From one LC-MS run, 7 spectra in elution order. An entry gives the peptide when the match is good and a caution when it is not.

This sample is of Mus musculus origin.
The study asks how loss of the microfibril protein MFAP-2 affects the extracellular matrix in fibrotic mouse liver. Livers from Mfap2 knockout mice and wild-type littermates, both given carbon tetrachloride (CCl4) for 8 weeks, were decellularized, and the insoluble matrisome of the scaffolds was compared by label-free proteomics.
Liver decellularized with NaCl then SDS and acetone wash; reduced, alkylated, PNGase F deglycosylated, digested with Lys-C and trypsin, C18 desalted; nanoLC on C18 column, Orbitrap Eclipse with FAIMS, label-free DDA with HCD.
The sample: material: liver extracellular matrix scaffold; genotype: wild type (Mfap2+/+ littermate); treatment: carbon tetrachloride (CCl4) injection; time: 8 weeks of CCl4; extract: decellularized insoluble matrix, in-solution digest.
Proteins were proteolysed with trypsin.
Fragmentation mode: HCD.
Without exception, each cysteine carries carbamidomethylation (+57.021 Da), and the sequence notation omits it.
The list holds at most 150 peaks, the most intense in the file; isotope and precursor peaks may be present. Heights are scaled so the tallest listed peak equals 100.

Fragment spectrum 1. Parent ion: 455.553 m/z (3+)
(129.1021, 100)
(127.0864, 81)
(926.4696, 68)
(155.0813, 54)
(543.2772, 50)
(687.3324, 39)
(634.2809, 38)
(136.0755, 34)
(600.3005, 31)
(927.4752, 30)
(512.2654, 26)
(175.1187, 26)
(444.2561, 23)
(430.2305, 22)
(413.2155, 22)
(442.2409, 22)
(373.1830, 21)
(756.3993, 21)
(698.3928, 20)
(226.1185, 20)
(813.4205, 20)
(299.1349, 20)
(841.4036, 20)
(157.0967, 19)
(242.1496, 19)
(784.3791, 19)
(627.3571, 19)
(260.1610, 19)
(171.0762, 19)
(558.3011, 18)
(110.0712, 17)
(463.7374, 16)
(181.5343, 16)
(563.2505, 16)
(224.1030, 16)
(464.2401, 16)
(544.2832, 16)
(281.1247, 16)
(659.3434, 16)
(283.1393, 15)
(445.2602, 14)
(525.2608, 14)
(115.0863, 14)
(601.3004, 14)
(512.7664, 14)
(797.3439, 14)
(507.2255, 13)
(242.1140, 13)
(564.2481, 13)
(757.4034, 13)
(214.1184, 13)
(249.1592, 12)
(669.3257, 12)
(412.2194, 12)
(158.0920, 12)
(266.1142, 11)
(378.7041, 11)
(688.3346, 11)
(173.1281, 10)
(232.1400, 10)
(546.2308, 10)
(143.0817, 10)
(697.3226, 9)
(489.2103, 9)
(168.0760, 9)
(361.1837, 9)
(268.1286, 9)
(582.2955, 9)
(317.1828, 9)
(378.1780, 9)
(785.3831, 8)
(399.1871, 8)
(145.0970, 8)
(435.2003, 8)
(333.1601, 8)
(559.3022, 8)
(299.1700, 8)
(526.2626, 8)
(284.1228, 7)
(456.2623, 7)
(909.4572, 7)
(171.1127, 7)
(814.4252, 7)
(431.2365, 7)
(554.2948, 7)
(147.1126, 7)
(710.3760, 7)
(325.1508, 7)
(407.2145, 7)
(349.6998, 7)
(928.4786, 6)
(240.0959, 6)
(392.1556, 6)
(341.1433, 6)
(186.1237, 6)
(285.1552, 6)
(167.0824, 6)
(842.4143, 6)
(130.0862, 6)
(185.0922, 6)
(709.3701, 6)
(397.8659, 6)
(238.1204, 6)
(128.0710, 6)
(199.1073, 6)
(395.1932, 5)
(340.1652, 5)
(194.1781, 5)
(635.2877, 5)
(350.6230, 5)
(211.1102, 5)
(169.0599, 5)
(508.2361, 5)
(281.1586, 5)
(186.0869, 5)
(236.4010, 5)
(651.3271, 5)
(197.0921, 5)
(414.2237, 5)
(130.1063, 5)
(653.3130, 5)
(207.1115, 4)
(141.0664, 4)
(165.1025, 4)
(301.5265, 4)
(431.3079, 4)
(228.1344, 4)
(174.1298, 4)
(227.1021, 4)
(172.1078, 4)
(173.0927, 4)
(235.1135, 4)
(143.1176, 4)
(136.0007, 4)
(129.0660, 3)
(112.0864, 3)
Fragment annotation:
y(1) +K 147.1126
y(2) +P(+15.99) 260.1610
y(3) +G 317.1828
y(4) +P(+15.99) 430.2305
y(5) +P(+15.99) 543.2772
y(6) +G 600.3005
y(7) +S 687.3324
y(8) +P 784.3791
y(9) +G 841.4036
b(2) +GP 155.0813
b(3) +S 242.1140
b(4) +G 299.1349
y(1)-H2O 129.1021
y(1)-NH3 130.0862
y(2)-H2O 242.1496
y(3)-H2O 299.1700
y(4)-H2O 412.2194
y(7)-H2O 669.3257
b(3)-H2O 224.1030
b(4)-H2O 281.1247
b(5)-H2O 378.1780
b(6)-NH3 507.2255
b(7)-H2O 563.2505
a(2) 127.0864
a(3) 214.1184
int(GPQ) 283.1393
int(GP(+15.99)P(+15.99)) 284.1228
int(GP(+15.99)P(+15.99)G) 341.1433
y(1)-H2O isotope 130.1063
y(4) isotope 431.2365
y(5) isotope 544.2832
y(6) isotope 601.3004
y(7) isotope 688.3346
y(8) isotope 785.3831
y(9) isotope 842.4143
Ranked matches:
* GPSGPQGPSGP(+15.99)P(+15.99)GP(+15.99)K [very likely, 90%]
Chemical formula: C57H89N17O22
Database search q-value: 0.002
Neutral mass: 1363.637 Da

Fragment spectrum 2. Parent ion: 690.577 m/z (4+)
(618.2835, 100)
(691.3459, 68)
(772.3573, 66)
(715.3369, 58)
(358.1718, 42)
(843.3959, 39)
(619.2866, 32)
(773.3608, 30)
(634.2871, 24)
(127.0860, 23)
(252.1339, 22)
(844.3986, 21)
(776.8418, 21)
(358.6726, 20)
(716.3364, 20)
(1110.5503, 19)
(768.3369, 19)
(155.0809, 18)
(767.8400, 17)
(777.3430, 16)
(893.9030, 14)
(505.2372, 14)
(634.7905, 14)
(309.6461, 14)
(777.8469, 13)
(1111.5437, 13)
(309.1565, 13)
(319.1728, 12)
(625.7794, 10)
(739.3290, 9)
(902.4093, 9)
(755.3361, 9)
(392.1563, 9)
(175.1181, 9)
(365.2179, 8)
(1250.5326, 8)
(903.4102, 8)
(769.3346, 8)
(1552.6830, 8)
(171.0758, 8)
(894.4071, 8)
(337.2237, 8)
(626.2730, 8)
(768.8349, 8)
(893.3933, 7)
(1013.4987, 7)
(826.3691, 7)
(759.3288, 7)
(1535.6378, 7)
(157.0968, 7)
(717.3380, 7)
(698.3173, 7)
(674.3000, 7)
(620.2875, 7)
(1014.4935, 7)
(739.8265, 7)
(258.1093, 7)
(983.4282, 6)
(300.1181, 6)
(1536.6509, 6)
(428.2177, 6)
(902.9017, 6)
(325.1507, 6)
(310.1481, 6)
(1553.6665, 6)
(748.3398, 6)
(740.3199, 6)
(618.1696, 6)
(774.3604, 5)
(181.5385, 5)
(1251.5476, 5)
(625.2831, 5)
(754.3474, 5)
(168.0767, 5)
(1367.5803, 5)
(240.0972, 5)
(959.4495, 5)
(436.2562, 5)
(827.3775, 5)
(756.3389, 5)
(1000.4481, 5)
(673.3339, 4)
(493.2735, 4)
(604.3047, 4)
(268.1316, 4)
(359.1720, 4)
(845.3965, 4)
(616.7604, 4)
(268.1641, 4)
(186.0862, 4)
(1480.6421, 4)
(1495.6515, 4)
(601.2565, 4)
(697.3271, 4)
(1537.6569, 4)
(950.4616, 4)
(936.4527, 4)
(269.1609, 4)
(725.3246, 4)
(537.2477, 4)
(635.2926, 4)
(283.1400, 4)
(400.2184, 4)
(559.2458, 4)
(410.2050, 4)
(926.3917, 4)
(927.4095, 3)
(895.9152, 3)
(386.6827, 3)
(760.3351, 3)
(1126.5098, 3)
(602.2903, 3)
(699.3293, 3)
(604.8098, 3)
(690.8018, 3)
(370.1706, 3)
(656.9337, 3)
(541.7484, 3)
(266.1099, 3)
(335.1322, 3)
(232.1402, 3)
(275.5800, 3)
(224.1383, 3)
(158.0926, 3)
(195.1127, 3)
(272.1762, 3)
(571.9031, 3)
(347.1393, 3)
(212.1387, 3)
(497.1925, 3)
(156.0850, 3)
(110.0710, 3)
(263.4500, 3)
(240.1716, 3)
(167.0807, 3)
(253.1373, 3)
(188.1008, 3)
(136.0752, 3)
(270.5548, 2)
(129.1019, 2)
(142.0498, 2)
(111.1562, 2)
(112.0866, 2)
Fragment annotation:
y(1) +R 175.1181
y(2) +G 232.1402
y(3) +S 319.1728
y(5) +GE 505.2372
y(6) +P(+15.99) 618.2835
y(6)++ 309.6461
y(7) +P 715.3369
y(7)++ 358.1718
y(8) +G 772.3573
y(8)++ 386.6827
y(9) +A 843.3959
y(11) +GL 1013.4987
y(12) +P 1110.5503
y(13)++ +P 604.3047
b(2) +QG 186.0862
b(3) +P 283.1400
b(4) +S 370.1706
b(7) +GSS 601.2565
b(11) 1000.4481
b(14)++ +PP(+15.99)G 634.2871
b(16) +PM 1495.6515
b(16)++ 748.3398
b(17) +G 1552.6830
b(17)++ 776.8418
b(20)++ +PPG 902.4093
y(7)-H2O 697.3271
y(7)-NH3 698.3173
y(8)-H2O 754.3474
y(8)-NH3 755.3361
y(9)-NH3 826.3691
b(2)-H2O 168.0767
b(3)-NH3 266.1099
b(6)-NH3 497.1925
b(10)-NH3 926.3917
b(11)-NH3 983.4282
b(14)-NH3 1250.5326
b(14)-H2O++ 625.2831
b(14)-NH3++ 625.7794
b(15)-NH3++ 674.3000
b(16)-H2O++ 739.3290
b(17)-NH3 1535.6378
b(17)-H2O++ 767.8400
b(17)-NH3++ 768.3369
b(20)-H2O++ 893.3933
b(20)-NH3++ 893.9030
a(2) 158.0926
int(GP-CO) 127.0860
int(GP) 155.0809
int(P(+15.99)G) 171.0758
int(PP) 195.1127
int(GPP) 252.1339
int(PGL) 268.1641
int(P(+15.99)GE) 300.1181
int(GPPG) 309.1565
int(GPP(+15.99)G) 325.1507
int(PPGL) 365.2179
int(PPGLA) 436.2562
int(PPGLAG) 493.2735
int(PMGPPG) 537.2477
immonium R-NH3 112.0866
int(GP) isotope 156.0850
int(GPP) isotope 253.1373
y(6)++ isotope 310.1481
y(7)++ isotope 358.6726
y(7)++ 2nd isotope 359.1720
y(13)++ isotope 604.8098
y(6) isotope 619.2866
y(6) 2nd isotope 620.2875
b(14)++ isotope 634.7905
b(14)++ 2nd isotope 635.2926
y(7) isotope 716.3364
y(7) 2nd isotope 717.3380
b(16)-H2O++ isotope 739.8265
y(8)-NH3 isotope 756.3389
b(17)-NH3++ isotope 768.8349
b(17)-NH3++ 2nd isotope 769.3346
y(8) isotope 773.3608
y(8) 2nd isotope 774.3604
b(17)++ isotope 777.3430
b(17)++ 2nd isotope 777.8469
y(9)-NH3 isotope 827.3775
y(9) isotope 844.3986
y(9) 2nd isotope 845.3965
b(20)-NH3++ isotope 894.4071
y(11) isotope 1014.4935
b(17)-NH3 isotope 1536.6509
b(17)-NH3 2nd isotope 1537.6569
Ranked matches:
* QGPSGSSGERGPP(+15.99)GPMGPPGLAGPP(+15.99)GESGR [likely, 70%]
Neutral mass: 2758.279 Da

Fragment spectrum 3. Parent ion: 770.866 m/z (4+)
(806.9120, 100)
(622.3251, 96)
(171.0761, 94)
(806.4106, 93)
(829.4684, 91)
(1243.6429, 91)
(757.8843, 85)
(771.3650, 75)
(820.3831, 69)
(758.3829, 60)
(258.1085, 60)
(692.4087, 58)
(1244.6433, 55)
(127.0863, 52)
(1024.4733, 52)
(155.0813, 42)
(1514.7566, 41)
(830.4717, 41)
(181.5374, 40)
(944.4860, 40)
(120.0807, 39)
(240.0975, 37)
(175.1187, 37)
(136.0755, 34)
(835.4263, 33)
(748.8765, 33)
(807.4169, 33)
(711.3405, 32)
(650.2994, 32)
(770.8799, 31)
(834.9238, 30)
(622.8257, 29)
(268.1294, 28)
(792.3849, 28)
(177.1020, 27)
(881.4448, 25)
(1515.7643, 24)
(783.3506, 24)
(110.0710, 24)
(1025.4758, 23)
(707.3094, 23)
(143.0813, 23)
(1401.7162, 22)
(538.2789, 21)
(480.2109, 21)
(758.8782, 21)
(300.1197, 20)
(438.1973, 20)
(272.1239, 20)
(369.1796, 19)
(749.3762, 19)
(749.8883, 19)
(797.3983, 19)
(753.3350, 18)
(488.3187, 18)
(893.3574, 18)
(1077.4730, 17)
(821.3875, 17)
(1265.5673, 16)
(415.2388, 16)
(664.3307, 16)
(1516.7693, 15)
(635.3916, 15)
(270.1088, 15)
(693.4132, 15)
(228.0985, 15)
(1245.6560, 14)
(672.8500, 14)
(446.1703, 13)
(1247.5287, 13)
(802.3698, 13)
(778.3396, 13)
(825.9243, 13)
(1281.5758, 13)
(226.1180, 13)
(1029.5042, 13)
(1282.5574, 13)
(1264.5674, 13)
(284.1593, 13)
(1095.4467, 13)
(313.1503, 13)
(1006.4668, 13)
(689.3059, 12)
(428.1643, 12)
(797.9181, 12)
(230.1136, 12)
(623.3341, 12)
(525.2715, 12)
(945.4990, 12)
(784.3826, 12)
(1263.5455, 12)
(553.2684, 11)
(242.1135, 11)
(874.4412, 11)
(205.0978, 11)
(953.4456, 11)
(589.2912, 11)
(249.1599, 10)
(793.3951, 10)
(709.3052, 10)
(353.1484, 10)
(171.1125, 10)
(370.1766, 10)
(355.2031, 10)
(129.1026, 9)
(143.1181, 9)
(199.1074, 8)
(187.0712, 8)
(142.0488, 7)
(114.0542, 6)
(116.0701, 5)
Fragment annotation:
y(1) +R 175.1187
y(4) +LVT 488.3187
y(5) +F 635.3916
y(6) +G 692.4087
y(7) +H 829.4684
y(7)++ 415.2388
y(11) 1243.6429
y(11)++ 622.3251
y(12)++ +T 672.8500
y(13) +G 1401.7162
y(14) +P(+15.99) 1514.7566
y(14)++ 757.8843
y(15)++ +P 806.4106
y(16)++ +G 834.9238
b(2) +GF 205.0978
b(11) 1024.4733
b(14) +P(+15.99)GS 1281.5758
y(12)-NH3++ 664.3307
y(14)-H2O++ 748.8765
y(15)-H2O++ 797.3983
b(11)-H2O 1006.4668
a(2) 177.1020
int(GP-CO) 127.0863
int(P(+15.99)G-CO) 143.0813
int(GL-CO) 143.1181
int(GP) 155.0813
int(P(+15.99)G) 171.0761
int(GL) 171.1125
int(P(+15.99)GS-H2O) 240.0975
int(P(+15.99)GS) 258.1085
int(P(+15.99)GP) 268.1294
int(P(+15.99)GT) 272.1239
int(GLP(+15.99)) 284.1593
int(PP(+15.99)GT) 369.1796
int(P(+15.99)GSMG) 446.1703
int(PPGP(+15.99)D) 480.2109
immonium H 110.0710
immonium F 120.0807
y(11)++ isotope 622.8257
y(6) isotope 693.4132
y(14)-H2O++ isotope 749.3762
y(14)++ isotope 758.3829
y(14)++ 2nd isotope 758.8782
y(15)++ isotope 806.9120
y(15)++ 2nd isotope 807.4169
y(7) isotope 830.4717
y(16)++ isotope 835.4263
b(11) isotope 1025.4758
y(11) isotope 1244.6433
y(11) 2nd isotope 1245.6560
y(14) isotope 1515.7643
y(14) 2nd isotope 1516.7693
Ranked matches:
* GFP(+15.99)GPPGP(+15.99)DGLP(+15.99)GSMGPP(+15.99)GTP(+15.99)SVDHGFLVTR [long shot, 30%]
* GFPGPP(+15.99)GP(+15.99)DGLP(+15.99)GSMGPP(+15.99)GTP(+15.99)SVDHGFLVTR [long shot, 30%]
The fragments leave the site open.
Neutral mass: 3079.435 Da

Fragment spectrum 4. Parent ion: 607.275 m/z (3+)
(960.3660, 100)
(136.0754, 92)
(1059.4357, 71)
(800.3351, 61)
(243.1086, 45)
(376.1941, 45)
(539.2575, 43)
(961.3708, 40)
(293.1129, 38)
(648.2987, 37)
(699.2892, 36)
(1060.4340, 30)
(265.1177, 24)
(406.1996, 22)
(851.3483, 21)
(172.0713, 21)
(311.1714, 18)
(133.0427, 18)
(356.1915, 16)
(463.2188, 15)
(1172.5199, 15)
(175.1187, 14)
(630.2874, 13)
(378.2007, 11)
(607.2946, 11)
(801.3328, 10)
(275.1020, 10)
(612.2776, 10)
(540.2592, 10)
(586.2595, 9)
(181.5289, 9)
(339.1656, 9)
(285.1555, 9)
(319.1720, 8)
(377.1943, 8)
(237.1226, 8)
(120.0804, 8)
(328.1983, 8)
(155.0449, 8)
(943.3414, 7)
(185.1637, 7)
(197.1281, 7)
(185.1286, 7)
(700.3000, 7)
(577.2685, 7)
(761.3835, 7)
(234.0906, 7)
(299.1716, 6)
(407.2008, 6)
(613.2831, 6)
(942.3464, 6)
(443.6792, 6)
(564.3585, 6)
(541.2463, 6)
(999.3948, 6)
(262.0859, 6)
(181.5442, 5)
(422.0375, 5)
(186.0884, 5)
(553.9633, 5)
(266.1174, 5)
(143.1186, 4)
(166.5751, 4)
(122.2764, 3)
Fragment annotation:
y(1) +R 175.1187
y(3) +GS 319.1720
y(4) +G 376.1941
y(5) +Y 539.2575
y(6) +C 699.2892
y(7) +T 800.3351
y(8) +C 960.3660
y(9) +V 1059.4357
y(10) +L 1172.5199
b(2) +(+27.99)-TY 293.1129
b(3) +L 406.1996
b(4) +G 463.2188
b(6) +NA 648.2987
b(7) +L 761.3835
y(8)-NH3 943.3414
b(2)-H2O 275.1020
b(6)-H2O 630.2874
a(2) 265.1177
a(3) 378.2007
int(GN) 172.0713
int(AL) 185.1286
int(NA) 186.0884
int(CT-CO) 234.0906
int(GNA) 243.1086
int(CT) 262.0859
int(LGN) 285.1555
int(NAL) 299.1716
int(LGNA) 356.1915
immonium C(cam) 133.0427
immonium Y 136.0754
y(4) isotope 377.1943
b(3) isotope 407.2008
y(5) isotope 540.2592
y(7) isotope 801.3328
y(8) isotope 961.3708
y(9) isotope 1060.4340
Ranked matches:
* (+27.99)-TYLGNALVCTCYGGSR [very likely, 85%]
Chemical formula: C76H118N22O26S2
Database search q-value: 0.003
Neutral mass: 1818.803 Da

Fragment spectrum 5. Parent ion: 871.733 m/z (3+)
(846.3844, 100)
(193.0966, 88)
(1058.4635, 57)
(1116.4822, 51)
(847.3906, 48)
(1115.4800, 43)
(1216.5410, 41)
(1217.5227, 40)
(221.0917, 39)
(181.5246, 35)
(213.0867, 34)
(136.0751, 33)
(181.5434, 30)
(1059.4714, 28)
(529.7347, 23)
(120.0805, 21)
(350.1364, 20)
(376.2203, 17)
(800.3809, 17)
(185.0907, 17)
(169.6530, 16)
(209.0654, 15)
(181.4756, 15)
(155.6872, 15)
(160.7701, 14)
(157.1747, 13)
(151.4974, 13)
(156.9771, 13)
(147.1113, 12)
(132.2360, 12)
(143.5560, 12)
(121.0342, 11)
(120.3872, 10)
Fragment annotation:
y(1) +K 147.1113
y(4) +AGT 376.2203
y(8) 846.3844
y(10) +PD 1058.4635
y(10)++ 529.7347
y(11) +G 1115.4800
y(12) +T 1216.5410
b(2) +GY 221.0917
b(3) +E 350.1364
a(2) 193.0966
int(PD-CO) 185.0907
int(PD) 213.0867
immonium F 120.0805
immonium Y 136.0751
y(8) isotope 847.3906
y(10) isotope 1059.4714
y(11) isotope 1116.4822
Ranked matches:
* GYEASVDSLTFGAVTGPDPS(+27.99)EEAGTK [long shot, 35%]
Neutral mass: 2612.177 Da

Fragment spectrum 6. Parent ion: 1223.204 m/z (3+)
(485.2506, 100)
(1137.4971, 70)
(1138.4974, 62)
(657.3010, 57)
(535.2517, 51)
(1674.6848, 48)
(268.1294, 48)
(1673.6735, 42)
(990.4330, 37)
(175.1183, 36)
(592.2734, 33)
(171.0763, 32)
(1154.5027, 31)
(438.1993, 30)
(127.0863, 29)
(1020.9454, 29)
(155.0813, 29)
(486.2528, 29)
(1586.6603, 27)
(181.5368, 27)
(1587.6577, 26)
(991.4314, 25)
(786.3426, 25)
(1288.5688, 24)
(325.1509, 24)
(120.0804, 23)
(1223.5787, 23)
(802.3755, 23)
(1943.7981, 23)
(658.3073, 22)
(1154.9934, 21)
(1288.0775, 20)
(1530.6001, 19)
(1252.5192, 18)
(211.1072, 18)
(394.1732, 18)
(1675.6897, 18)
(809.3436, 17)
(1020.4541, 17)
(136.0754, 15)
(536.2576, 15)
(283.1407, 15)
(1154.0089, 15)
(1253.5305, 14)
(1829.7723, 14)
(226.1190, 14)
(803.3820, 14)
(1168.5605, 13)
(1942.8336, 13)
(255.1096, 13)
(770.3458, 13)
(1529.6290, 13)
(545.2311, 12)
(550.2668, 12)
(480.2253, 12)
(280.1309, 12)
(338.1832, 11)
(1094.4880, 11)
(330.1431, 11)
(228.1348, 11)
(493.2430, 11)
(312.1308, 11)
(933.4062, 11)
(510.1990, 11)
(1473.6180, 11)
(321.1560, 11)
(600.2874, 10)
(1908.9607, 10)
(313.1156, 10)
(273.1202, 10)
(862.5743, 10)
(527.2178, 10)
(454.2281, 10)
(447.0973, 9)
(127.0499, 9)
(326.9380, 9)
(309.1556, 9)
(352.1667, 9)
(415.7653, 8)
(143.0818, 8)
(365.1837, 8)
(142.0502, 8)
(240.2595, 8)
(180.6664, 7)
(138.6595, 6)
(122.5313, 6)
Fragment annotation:
y(1) +R 175.1183
y(2) +Y 338.1832
y(3) +F 485.2506
y(4) +D 600.2874
y(5) +G 657.3010
y(6) +E 786.3426
y(7) +F 933.4062
y(8) +G 990.4330
y(9) +F 1137.4971
y(10) +D 1252.5192
y(13) +GGY 1529.6290
y(14) +G 1586.6603
y(15) +S 1673.6735
y(17) +GV 1829.7723
y(18) +P(+15.99) 1942.8336
y(19)++ +P 1020.4541
y(22)++ +PP(+15.99)G 1154.0089
b(3) +GSQ 273.1202
b(4) +G 330.1431
b(6) +SQ 545.2311
b(9) +GPA 770.3458
b(13) 1094.4880
y(2)-NH3 321.1560
b(2)-H2O 127.0499
b(3)-H2O 255.1096
b(4)-H2O 312.1308
b(4)-NH3 313.1156
b(6)-H2O 527.2178
b(10)-H2O 809.3436
int(GP-CO) 127.0863
int(P(+15.99)G-CO) 143.0818
int(GP) 155.0813
int(P(+15.99)G) 171.0763
int(PP(+15.99)) 211.1072
int(GPA) 226.1190
int(GPP(+15.99)) 268.1294
int(QGP) 283.1407
int(GPP(+15.99)G) 325.1509
int(FGF) 352.1667
int(PP(+15.99)GP) 365.1837
int(P(+15.99)GPP(+15.99)G) 438.1993
int(PP(+15.99)GVS) 454.2281
int(PAGPP(+15.99)G) 493.2430
int(PP(+15.99)GPP(+15.99)G) 535.2517
immonium F 120.0804
immonium Y 136.0754
y(3) isotope 486.2528
int(PP(+15.99)GPP(+15.99)G) isotope 536.2576
y(5) isotope 658.3073
y(8) isotope 991.4314
y(9) isotope 1138.4974
y(22)++ isotope 1154.5027
y(10) isotope 1253.5305
y(14) isotope 1587.6577
y(15) isotope 1674.6848
y(15) 2nd isotope 1675.6897
Ranked matches:
* GSQGSQGPAGPP(+15.99)GPP(+15.99)GPP(+15.99)GPP(+15.99)GVSGGGYDFGFEGDFYR [toss-up, 60%]
Neutral mass: 3666.590 Da

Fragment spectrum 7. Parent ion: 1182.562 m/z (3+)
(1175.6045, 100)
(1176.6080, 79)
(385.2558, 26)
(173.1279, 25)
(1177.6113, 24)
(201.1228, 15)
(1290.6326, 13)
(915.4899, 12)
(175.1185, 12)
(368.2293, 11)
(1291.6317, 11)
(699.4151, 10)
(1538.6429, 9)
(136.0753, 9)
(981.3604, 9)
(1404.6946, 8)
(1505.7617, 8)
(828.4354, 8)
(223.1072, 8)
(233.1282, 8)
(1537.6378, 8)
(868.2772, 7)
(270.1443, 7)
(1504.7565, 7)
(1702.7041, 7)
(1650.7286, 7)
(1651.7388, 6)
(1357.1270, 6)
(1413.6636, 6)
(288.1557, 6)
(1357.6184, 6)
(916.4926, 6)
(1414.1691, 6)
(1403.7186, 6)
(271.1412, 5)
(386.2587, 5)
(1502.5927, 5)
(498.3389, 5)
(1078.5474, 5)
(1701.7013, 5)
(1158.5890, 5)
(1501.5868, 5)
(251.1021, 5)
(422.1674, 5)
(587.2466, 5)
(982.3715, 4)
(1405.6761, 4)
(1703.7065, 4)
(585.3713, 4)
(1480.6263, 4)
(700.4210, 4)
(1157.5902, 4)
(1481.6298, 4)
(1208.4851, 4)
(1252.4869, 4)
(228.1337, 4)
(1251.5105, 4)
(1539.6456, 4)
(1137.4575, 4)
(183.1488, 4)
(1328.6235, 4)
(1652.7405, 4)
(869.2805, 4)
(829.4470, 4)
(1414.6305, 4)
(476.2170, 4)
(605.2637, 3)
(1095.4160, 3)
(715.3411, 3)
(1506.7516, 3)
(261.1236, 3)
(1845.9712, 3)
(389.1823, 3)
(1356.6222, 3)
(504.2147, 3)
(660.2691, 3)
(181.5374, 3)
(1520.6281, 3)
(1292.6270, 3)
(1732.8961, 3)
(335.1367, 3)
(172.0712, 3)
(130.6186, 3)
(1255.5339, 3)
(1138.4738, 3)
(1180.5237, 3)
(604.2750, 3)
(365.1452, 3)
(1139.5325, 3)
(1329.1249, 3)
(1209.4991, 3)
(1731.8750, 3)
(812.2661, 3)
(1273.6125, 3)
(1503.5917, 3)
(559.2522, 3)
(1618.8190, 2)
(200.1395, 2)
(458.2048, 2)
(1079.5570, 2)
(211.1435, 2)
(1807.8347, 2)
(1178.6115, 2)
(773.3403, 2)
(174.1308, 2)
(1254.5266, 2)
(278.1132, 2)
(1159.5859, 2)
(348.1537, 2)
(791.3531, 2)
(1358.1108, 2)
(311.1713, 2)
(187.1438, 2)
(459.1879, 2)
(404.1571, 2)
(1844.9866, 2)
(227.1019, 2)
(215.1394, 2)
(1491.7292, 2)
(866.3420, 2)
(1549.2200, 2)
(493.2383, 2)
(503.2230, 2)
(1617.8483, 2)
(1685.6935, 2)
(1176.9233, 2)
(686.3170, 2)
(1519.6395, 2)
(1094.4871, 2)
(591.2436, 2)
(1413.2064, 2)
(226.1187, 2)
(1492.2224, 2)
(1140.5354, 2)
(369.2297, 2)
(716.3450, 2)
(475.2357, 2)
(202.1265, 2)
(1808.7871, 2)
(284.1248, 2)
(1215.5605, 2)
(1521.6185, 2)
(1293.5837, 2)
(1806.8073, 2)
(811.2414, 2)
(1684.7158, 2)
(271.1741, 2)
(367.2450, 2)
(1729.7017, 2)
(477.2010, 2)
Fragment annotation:
y(1) +R 175.1185
y(3) +PL 385.2558
y(4) +I 498.3389
y(5) +S 585.3713
y(6) +N 699.4151
y(8) +SE 915.4899
y(9) +Y 1078.5474
y(10) +P 1175.6045
y(11) +D 1290.6326
y(12) +L 1403.7186
y(13) +T 1504.7565
y(14) +L 1617.8483
y(15) +N 1731.8750
y(16) +I 1844.9866
y(24)++ 1356.6222
b(2) +TV 201.1228
b(3) +S 288.1557
b(11) 1139.5325
b(16) 1701.7013
y(2)-NH3 271.1741
y(3)-H2O 367.2450
y(3)-NH3 368.2293
y(10)-H2O 1157.5902
y(10)-NH3 1158.5890
y(11)-NH3 1273.6125
b(3)-H2O 270.1443
b(6)-H2O 604.2750
a(2) 173.1279
int(NG) 172.0712
int(IP-CO) 183.1488
int(LT-CO) 187.1438
int(IN-CO) 200.1395
int(IP) 211.1435
int(LT) 215.1394
int(SY-CO) 223.1072
int(IN) 228.1337
int(PY-CO) 233.1282
int(SY) 251.1021
int(PY) 261.1236
int(NGV) 271.1412
int(YN) 278.1132
int(YNG) 335.1367
int(PYS) 348.1537
int(SYN) 365.1452
int(SYNG) 422.1674
int(PYSE) 477.2010
int(PYSEN) 591.2436
immonium Y 136.0753
a(2) isotope 174.1308
b(2) isotope 202.1265
y(3)-NH3 isotope 369.2297
y(3) isotope 386.2587
y(6) isotope 700.4210
y(8) isotope 916.4926
y(9) isotope 1079.5570
b(11) isotope 1140.5354
y(10)-NH3 isotope 1159.5859
y(10) isotope 1176.6080
y(10) 2nd isotope 1177.6113
y(10) 3rd isotope 1178.6115
y(11) isotope 1291.6317
y(11) 2nd isotope 1292.6270
y(24)++ isotope 1357.1270
y(24)++ 2nd isotope 1357.6184
y(24)++ 3rd isotope 1358.1108
y(13) isotope 1505.7617
b(16) isotope 1702.7041
b(16) 2nd isotope 1703.7065
Ranked matches:
* TVSYNGVLGPECGTEDINLTLDPYSENSIPLR, carrying a sodium ion in place of a proton (+21.982 Da) at an undetermined site [very likely, 90%]
Neutral mass: 3544.664 Da